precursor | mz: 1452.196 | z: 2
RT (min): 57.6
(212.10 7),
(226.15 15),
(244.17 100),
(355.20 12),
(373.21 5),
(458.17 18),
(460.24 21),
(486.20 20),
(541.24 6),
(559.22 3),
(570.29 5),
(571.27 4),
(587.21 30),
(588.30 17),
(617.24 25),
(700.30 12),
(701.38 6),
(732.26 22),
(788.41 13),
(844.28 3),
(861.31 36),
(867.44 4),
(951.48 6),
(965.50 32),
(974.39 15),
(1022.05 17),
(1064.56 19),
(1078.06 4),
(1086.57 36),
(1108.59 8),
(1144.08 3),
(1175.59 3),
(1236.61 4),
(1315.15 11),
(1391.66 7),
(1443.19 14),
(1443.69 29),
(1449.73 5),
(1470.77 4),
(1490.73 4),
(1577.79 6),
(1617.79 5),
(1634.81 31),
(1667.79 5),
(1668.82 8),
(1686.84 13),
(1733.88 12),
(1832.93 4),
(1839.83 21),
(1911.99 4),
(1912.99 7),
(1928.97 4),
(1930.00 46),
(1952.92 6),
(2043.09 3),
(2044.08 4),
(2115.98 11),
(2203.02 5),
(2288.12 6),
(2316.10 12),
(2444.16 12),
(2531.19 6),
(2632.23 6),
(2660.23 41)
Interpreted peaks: [(244.17, "y2 +PK"), (373.21, "y3 +E"), (460.24, "y4 +S"), (588.30, "y5 +Q"), (701.38, "y6 +I"), (788.41, "y7 +S"), (951.48, "y8 +Y"), (1064.56, "y9 +L"), (1236.61, "y11 +GD"), (1449.73, "y13 +GR"), (1577.79, "y15 +GA"), (1634.81, "y16 +G"), (1733.88, "y17 +V"), (867.44, "y17++"), (1832.93, "y18 +V"), (1930.00, "y19 +P"), (965.50, "y19++"), (2043.09, "y20 +L"), (1022.05, "y20++"), (1086.57, "y21++ +E"), (1144.08, "y22++ +D"), (1315.15, "y25++ +PNM"), (486.20, "b4"), (617.24, "b5 +M"), (732.26, "b6 +D"), (861.31, "b7 +E"), (974.39, "b8 +L"), (1667.79, "b16"), (1839.83, "b18 +GD"), (1952.92, "b19 +L"), (2115.98, "b20 +Y"), (2203.02, "b21 +S"), (2316.10, "b22 +I"), (2444.16, "b23 +Q"), (2531.19, "b24 +S"), (2660.23, "b25 +E"), (226.15, "y2-H2O"), (355.20, "y3-H2O"), (570.29, "y5-H2O"), (571.27, "y5-NH3"), (1617.79, "y16-NH3"), (1911.99, "y19-H2O"), (1912.99, "y19-NH3"), (1078.06, "y21-NH3++"), (844.28, "b7-NH3"), (2632.23, "a25"), (1443.19, "prec-H2O++"), (1443.69, "prec-NH3++"), (212.10, "internal PN"), (458.17, "internal PNMD"), (587.21, "internal PNMDE"), (700.30, "internal PNMDEL"), (2044.08, "y20 M+1")]
Proposed peptide: [Gln->pyro-Glu]-QYPNMDELPVVGGAGRGDLYSIQSEPK, 0.99
PTMs: cyclisation to pyroglutamate on the N-terminus
Calculated monoisotopic mass: 2902.3807 Da
Share of listed intensity explained: 92%
Bond coverage: 20 of 26
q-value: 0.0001
Source protein: Sll1785 protein (sll1785, P73600)
Species: Synechocystis sp.
Order not fixed by the main ion series: Q1-Y2, P3-N4, G13-A14, G15-R16, G17-D18, P26-K27

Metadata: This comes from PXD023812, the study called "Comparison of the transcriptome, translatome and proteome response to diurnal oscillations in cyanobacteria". Biological source: Synechocystis sp. PCC 6803 substr. GT-I. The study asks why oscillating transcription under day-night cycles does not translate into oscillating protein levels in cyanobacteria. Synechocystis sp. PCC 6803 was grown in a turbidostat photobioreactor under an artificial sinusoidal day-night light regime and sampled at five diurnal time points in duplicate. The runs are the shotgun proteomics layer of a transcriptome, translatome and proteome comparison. Bead-beating lysis in 8 M urea/TEAB, DTT/CAA reduction-alkylation, Lys-C then trypsin digestion, C18 Sep-Pak cleanup; nanoLC on 50 cm C18 column, 90 min gradient, Q Exactive HF data-dependent Top 8 acquisition. Sample conditions: strain: PCC 6803 substrain GT-I; material: cells; medium: BG-11; setting: turbidostat photobioreactor, artificial day-night light regime, 7% CO2. Protease for the digest: trypsin. Note that the data were acquired on Q Exactive HF with HCD fragmentation.